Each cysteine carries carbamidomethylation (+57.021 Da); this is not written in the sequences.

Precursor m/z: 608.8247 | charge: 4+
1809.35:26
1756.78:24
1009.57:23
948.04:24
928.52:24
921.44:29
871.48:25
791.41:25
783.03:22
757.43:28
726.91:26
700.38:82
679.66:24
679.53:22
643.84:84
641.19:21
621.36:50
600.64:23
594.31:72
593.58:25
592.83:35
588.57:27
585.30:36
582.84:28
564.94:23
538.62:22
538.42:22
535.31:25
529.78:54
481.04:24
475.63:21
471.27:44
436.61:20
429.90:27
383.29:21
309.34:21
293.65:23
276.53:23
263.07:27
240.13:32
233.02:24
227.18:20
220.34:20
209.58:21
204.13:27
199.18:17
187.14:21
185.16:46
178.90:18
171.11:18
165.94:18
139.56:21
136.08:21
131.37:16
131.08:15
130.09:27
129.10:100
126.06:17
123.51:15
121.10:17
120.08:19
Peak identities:
529.78 → y9^2
594.31 → y10^2 +E
643.84 → y11^2 +V
700.38 → y12^2 +L
263.07 → b2 +M[Oxidation]D
129.10 → y1-18
130.09 → y1-17
585.30 → y10-18^2
592.83 → precursor-64^4
120.08 → imm(F)
Candidate sequences:
  M[Oxidation]DTSKLDLILVEGFKHEEIAK | highly likely, 90%
PTMs: oxidation on M1; Elemental formula: C108H178N26O35S; Cleavages seen: 5 of 20; Source protein: Molybdopterin-guanine dinucleotide biosynthesis adapter protein (mobB, P32125); Protein positions: 97-117; Protein's organism: Escherichia coli; Neutral mass: 2431.270 Da; Order not shown by the fragments: M1-D2, T3-I9, G13-K21

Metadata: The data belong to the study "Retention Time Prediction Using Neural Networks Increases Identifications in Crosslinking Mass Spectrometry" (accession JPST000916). Species sampled: Escherichia coli. Proteins were subjected to digestion with trypsin. Instrument = Q Exactive.